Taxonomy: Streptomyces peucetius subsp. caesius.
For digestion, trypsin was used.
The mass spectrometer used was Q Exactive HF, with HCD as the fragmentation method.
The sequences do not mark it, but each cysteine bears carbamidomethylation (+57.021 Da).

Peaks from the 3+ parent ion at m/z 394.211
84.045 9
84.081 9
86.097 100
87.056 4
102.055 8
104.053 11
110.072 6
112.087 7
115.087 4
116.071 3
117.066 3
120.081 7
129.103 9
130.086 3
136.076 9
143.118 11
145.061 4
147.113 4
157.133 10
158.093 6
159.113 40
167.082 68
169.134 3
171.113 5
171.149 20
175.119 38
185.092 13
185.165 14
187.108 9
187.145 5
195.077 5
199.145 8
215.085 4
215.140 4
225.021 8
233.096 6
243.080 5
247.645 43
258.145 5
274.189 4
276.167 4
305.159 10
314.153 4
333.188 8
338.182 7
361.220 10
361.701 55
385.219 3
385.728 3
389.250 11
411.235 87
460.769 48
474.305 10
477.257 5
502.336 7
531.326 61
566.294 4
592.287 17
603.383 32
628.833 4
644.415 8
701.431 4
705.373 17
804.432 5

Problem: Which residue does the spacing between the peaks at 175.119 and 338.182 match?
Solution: The gap is 163.063, which matches tyrosine (Y), residue mass 163.063.

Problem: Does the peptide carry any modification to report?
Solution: No.

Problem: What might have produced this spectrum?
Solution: EMVVIDRYR [almost certain, 99%]

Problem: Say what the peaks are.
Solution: 86.097 immonium L/I, 411.235 y6 2+, 361.701 y5 2+, 460.769 y7 2+, 247.645 y3 2+, 175.119 y1, 171.149 internal VV-CO, 592.287 y4-NH3, 705.373 y5-NH3, 104.053 immonium M, 305.159 y4 2+, 136.076 immonium Y, 84.045 immonium E-H2O, 199.145 internal VV, 102.055 a1, 112.087 immonium R-NH3, 338.182 y2, 233.096 a2, 158.093 y1-NH3, 804.432 y6-NH3, 477.257 y3-NH3, 243.080 b2-H2O, 385.219 internal IDR

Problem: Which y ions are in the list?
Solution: y1, y2, y3, y4, y5, y6 and y7.

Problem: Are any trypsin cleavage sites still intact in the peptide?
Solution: 1 in total, after R7.

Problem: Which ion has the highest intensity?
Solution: The peak at m/z 86.097 is assigned to immonium L/I, which represents the immonium ion of leucine or isoleucine.